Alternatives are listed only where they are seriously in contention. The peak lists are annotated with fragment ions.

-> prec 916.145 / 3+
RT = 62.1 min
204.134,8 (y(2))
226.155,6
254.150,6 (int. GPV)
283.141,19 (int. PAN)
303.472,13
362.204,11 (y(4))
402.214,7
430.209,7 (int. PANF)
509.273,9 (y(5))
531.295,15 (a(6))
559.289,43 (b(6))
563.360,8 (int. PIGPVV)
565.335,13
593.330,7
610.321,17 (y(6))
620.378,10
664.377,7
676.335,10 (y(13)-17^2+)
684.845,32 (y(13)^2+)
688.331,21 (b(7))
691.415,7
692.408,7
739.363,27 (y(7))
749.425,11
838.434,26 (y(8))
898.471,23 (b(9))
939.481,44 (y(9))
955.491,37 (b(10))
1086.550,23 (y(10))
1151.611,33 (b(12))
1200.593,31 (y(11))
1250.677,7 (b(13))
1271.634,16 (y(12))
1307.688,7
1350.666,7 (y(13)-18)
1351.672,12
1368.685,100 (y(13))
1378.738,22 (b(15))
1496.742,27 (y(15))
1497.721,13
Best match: AYGPGIEPIGPVVGAPANFTVETFSAGK
Posterior probability: 0.99
Modified residues: none; Chemical formula: C127H192N30O38; Calculated mass: 2745.4014 Da; Matched intensity: 84%; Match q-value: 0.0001; Species: Drosophila melanogaster; Residues the ladder does not order: A1-I6, P8-I9, P11-V12, G14-A15, S25-A26, G27-K28

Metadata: The sample derives from Drosophila melanogaster. Sample details: material: cultured cells; medium: Schneider's Drosophila medium; time: 48 h. Cleavage enzyme: trypsin. Mass spectrometer Q Exactive HF, fragmentation HCD.